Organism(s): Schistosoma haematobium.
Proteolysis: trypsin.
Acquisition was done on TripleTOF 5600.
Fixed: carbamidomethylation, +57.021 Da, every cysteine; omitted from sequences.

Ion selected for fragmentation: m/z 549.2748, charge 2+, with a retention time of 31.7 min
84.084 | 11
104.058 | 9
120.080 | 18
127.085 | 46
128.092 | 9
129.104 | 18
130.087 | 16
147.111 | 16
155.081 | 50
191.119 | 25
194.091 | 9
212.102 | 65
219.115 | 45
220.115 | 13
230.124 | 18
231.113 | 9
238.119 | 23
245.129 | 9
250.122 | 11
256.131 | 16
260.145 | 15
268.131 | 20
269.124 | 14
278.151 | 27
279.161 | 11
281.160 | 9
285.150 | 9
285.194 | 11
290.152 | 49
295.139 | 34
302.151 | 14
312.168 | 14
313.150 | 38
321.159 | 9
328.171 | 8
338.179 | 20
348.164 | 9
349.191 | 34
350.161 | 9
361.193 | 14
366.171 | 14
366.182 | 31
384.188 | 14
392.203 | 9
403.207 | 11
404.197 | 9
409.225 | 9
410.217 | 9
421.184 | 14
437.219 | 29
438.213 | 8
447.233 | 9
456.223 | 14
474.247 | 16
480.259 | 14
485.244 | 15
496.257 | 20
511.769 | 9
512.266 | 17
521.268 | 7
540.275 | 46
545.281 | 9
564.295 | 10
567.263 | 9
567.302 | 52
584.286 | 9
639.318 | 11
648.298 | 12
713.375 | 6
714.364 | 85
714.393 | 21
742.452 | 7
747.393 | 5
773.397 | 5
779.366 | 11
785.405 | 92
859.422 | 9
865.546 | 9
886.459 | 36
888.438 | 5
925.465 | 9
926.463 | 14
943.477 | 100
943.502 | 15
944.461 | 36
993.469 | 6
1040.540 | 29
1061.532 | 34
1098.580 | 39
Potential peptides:
#1 GPGTAFAFAMK, very strong, 99%
Theoretical neutral mass: 1096.5376 Da; Bond coverage: 10 of 10; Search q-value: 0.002; Measured neutral mass: 1096.535 Da
Labelled peaks: 943.477 y9, 785.405 y7, 714.364 y6, 212.102 b3, 567.302 y5, 155.081 b2, 290.152 AFA internal, 540.275 prec-18^2, 127.085 a2, 219.115 AF internal, 313.150 b4, 886.459 y8, 295.139 b4-18, 349.191 y3, 366.182 b5-18, 1040.540 y10, 437.219 AFAF internal, 278.151 y2, 191.119 AF-28 internal, 238.119 PGT-18 internal, 496.257 y4, 120.080 imm F, 129.104 y1-18, 130.087 y1-17, 147.111 y1, 256.131 PGT internal, 260.145 y2-18, 384.188 b5, 194.091 b3-18, 511.769 y10-18^2, 925.465 y9-18, 584.286 b7-18